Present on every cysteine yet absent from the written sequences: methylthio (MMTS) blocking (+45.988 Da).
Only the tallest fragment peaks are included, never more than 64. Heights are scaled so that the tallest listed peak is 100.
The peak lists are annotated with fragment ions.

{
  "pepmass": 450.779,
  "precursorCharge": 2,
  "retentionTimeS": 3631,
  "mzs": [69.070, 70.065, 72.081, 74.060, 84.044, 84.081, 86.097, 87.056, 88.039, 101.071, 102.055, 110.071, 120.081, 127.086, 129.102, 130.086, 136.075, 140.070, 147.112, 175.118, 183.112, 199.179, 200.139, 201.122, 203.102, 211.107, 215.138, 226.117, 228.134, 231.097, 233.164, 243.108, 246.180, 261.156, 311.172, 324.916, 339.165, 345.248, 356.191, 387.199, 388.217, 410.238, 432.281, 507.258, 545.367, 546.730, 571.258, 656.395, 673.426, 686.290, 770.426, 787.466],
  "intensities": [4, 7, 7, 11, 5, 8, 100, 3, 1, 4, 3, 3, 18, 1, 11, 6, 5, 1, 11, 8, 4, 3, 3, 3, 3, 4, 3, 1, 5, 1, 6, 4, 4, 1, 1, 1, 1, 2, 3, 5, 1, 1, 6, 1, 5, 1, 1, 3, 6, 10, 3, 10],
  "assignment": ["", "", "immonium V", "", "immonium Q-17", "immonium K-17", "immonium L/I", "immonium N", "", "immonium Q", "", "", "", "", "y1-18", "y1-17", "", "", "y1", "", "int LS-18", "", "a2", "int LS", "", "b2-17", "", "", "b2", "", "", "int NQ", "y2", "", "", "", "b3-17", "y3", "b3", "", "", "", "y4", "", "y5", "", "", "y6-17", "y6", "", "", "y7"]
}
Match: INQLSVVK
Posterior probability: 99%
Alternatives: none
Modifications: none
Calculated monoisotopic mass: 899.5440 Da
Neutral mass: 899.543 Da

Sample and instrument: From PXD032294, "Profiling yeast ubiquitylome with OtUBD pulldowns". Taxon: Saccharomyces cerevisiae. Sample conditions: material: whole cell lysate, affinity pulldown eluate; medium: YPD; time: mid-exponential phase. Peptides were produced with trypsin as the protease. Acquisition instrument: Q Exactive.